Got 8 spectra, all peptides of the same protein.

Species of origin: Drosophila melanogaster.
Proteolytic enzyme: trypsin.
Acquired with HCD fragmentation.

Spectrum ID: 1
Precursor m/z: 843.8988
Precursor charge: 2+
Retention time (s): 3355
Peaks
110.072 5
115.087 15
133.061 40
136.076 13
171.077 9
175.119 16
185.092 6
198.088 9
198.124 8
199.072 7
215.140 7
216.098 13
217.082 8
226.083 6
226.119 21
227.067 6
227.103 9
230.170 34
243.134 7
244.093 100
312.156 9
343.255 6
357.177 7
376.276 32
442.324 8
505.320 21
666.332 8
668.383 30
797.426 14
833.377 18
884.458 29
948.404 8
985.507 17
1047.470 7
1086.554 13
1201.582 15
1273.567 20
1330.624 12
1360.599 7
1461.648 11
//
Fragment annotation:
mz,ion
376.28,y1
505.32,y2
668.38,y3
797.43,y4
884.46,y5
985.51,y6
1086.55,y7
1201.58,y8
1330.62,y9
244.09,b2
357.18,b3
226.08,b2-H2O
227.07,b2-NH3
216.10,a2
199.07,int. DT-H2O
215.14,int. IE-CO
217.08,int. DT
243.13,int. IE
136.08,imm(Y)
230.17,tag ion
First choice: DQIEDTTSEYEK(+229.16) (prob. 99%)

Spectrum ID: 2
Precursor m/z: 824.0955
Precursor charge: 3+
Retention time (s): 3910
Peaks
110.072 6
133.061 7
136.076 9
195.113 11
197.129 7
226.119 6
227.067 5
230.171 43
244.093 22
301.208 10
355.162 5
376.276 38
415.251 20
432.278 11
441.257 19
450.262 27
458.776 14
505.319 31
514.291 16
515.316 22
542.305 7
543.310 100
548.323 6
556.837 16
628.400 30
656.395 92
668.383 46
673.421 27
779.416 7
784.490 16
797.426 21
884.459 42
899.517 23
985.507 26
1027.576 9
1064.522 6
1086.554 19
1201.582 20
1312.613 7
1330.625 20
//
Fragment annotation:
mz,ion
376.28,y1
505.32,y2
668.38,y3
797.43,y4
884.46,y5
985.51,y6
1086.55,y7
1201.58,y8
1330.63,y9
784.49,b5
899.52,b6
450.26,b6++
1027.58,b7
514.29,b7++
779.42,y4-H2O
1312.61,y9-H2O
441.26,b6-H2O++
244.09,int. DQ
136.08,imm(Y)
230.17,tag ion
First choice: ANQIK(+229.16)DQIEDTTSEYEK(+229.16) (prob. 99%)

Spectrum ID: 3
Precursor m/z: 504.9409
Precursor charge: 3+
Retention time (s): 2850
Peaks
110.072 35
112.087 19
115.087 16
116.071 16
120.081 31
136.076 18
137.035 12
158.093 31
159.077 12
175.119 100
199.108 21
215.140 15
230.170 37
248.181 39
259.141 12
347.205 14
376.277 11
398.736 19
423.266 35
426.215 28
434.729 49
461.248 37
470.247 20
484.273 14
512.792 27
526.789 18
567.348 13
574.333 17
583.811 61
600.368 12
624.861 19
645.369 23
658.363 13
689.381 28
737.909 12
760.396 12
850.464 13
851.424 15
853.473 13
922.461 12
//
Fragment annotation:
mz,ion
175.12,y1
347.21,y3
461.25,y4
574.33,y5
645.37,y6
760.40,y7
600.37,b3
434.73,b5++
470.25,b6++
526.79,b7++
583.81,b8++
158.09,y1-NH3
259.14,y2-NH3
484.27,b2-NH3
851.42,b5-NH3
426.22,b5-NH3++
922.46,b6-NH3
110.07,imm(H)
112.09,imm(R-NH3)
230.17,tag ion
First choice: (+229.16)-DRVH(+15.99)DALNATR (prob. 90%)

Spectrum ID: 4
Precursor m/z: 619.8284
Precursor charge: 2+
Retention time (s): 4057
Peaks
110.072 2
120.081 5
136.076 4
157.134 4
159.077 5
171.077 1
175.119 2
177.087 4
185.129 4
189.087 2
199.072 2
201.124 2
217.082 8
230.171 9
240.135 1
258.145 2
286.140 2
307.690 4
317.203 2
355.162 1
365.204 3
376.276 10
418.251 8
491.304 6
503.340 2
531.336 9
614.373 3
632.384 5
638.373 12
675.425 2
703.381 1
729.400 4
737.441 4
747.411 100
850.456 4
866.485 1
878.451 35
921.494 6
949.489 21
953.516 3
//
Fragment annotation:
mz,ion
177.09,y2
317.20,b1
418.25,b2
531.34,b3
632.38,b4
747.41,b5
878.45,b6
949.49,b7
159.08,y2-H2O
614.37,b4-H2O
729.40,b5-H2O
503.34,a3
850.46,a6
921.49,a7
157.13,int. AI-CO
185.13,int. AI
189.09,int. TD-CO
199.07,int. TD-H2O
217.08,int. TD
230.17,tag ion
First choice: (+229.16)-STLTDMAIAS (prob. 99%)

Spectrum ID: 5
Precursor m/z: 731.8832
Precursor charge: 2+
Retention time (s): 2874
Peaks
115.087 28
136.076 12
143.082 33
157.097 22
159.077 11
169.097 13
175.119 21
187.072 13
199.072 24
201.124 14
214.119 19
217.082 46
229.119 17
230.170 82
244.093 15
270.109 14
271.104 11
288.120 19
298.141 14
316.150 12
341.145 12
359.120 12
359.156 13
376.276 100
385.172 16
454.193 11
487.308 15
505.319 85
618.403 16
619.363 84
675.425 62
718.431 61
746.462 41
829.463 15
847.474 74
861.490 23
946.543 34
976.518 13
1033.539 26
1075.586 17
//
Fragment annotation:
mz,ion
376.28,y1
505.32,y2
619.36,y3
718.43,y4
847.47,y5
946.54,y6
1075.59,y7
157.10,b2
214.12,b3
487.31,y2-H2O
829.46,y5-H2O
199.07,int. SE-H2O
201.12,int. EV-CO
217.08,int. SE
229.12,int. EV
244.09,int. NE
298.14,int. SEV-H2O
316.15,int. SEV
230.17,tag ion
First choice: VGGSSEVEVNEK(+229.16) (prob. 99%)

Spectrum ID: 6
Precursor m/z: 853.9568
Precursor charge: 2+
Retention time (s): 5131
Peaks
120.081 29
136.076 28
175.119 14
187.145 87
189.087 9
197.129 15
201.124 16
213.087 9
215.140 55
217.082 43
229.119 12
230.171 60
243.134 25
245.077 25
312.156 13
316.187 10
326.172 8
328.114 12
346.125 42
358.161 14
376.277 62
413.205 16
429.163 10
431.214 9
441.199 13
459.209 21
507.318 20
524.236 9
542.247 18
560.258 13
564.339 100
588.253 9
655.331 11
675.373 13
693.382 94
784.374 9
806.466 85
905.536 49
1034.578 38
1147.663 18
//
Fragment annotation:
mz,ion
376.28,y1
507.32,y2
564.34,y3
693.38,y4
806.47,y5
905.54,y6
1034.58,y7
1147.66,y8
215.14,b2
316.19,b3
431.21,b4
560.26,b5
675.37,y4-H2O
197.13,b2-H2O
413.21,b4-H2O
542.25,b5-H2O
655.33,b6-H2O
784.37,b7-H2O
187.15,a2
189.09,int. TD-CO
201.12,int. EV-CO
217.08,int. TD
229.12,int. EV
243.13,int. EL
245.08,int. DE
328.11,int. TDE-H2O
346.13,int. TDE
358.16,int. DEL
459.21,int. LTDE
230.17,tag ion
First choice: TLTDELEVIEGMK(+229.16) (prob. 99%)

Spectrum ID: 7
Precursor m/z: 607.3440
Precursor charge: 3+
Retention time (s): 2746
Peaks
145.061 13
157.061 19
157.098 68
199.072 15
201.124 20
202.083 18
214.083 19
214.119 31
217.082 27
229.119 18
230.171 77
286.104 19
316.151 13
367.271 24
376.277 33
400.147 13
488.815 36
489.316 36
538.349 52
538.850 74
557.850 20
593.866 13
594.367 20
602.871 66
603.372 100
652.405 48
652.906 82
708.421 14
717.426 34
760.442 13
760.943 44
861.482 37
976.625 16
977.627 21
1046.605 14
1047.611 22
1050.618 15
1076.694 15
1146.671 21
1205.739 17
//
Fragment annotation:
mz,ion
376.28,y1
367.27,y2++
976.63,y4
488.82,y4++
538.35,y5++
602.87,y6++
652.41,y7++
760.44,y9++
157.10,b2
214.12,b3
593.87,y6-H2O++
202.08,int. GGS
316.15,int. SEV
230.17,tag ion
489.32,y4++ isotope
First choice: VGGSSEVEVNEK(+229.16)K(+229.16) (prob. 99%)

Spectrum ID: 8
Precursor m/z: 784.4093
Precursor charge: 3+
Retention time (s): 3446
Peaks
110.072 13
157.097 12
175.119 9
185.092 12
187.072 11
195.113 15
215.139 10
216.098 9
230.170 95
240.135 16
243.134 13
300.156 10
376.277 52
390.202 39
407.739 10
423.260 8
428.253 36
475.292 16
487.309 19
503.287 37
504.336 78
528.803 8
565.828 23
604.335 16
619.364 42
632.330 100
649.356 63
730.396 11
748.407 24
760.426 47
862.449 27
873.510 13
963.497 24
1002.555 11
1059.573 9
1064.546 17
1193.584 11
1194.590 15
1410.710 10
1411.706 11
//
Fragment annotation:
mz,ion
376.28,y1
504.34,y2
619.36,y3
748.41,y4
862.45,y5
963.50,y6
1064.55,y7
1193.58,y8
760.43,b4
873.51,b5
1002.56,b6
1059.57,b7
487.31,y2-NH3
730.40,y4-H2O
428.25,b5-H2O++
157.10,int. GV
187.07,int. EG
215.14,int. IE-CO
216.10,int. TN
243.13,int. IE
300.16,int. LEG
230.17,tag ion
1194.59,y8 isotope
First choice: C(+57.02)IEK(+229.16)LEGVETTNEDQK(+229.16) (prob. 99%)

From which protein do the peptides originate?
Heat shock protein 60A (Hsp60A, O02649).

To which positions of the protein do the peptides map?
TLTDELEVIEGMK (202-214), STLTDMAIAS (307-316), ANQIKDQIEDTTSEYEK (367-383), DQIEDTTSEYEK (372-383), VGGSSEVEVNEK (402-413), VGGSSEVEVNEKK (402-414), DRVHDALNATR (415-425), CIEKLEGVETTNEDQK (443-458).

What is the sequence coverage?
Coverage by residue: 80 of 573 (14%).